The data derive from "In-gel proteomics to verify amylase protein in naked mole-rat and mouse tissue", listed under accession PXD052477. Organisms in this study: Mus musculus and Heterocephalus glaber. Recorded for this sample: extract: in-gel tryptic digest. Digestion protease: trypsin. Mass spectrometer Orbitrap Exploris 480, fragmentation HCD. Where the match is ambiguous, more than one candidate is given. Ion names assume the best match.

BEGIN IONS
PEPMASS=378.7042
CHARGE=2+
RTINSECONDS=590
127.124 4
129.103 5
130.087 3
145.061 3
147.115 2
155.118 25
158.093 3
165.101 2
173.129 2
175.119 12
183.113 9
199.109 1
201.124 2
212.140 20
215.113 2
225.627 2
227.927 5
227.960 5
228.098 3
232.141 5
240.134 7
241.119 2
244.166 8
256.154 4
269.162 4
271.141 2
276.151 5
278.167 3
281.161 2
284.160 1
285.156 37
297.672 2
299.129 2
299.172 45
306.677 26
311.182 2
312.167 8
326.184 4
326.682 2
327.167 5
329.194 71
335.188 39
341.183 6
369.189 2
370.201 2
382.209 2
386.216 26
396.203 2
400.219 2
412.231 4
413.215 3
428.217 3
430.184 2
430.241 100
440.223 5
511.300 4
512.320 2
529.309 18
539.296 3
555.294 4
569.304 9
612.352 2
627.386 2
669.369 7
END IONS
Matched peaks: 430.24 = y4, 329.19 = y3, 299.17 = a4, 335.19 = y7 2+, 306.68 = y6 2+, 155.12 = internal T(-h2o)V-CO, 529.31 = y5, 175.12 = y1, 183.11 = internal T(-h2o)V, 312.17 = y3-NH3, 240.13 = internal GT(-h2o)V, 669.37 = y7, 341.18 = internal GT(-h2o)VT, 232.14 = y2, 327.17 = b4, 256.15 = y5-H2O 2+, 326.18 = y7-H2O 2+, 412.23 = y4-H2O, 511.30 = y5-H2O, 145.06 = b2, 413.22 = y4-NH3, 228.10 = b3, 158.09 = y1-NH3, 428.22 = b5, 201.12 = internal VT, 165.10 = internal T(-h2o)V-H2O, 400.22 = a5, 173.13 = internal VT-CO, 215.11 = y2-NH3, 311.18 = y3-H2O, 612.35 = y6, 297.67 = y6-H2O 2+, 199.11 = internal TP, 284.16 = internal T(-h2o)VT
Candidate sequences:
* SGT(-h2o)VTPGR: highly likely
Modifications: dehydration on T3 | Elemental formula: C31H53N11O11 | Precursor mass error: +1.6 ppm | Bonds covered: 7 of 7 | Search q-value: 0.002 | Residues the ladder does not order: none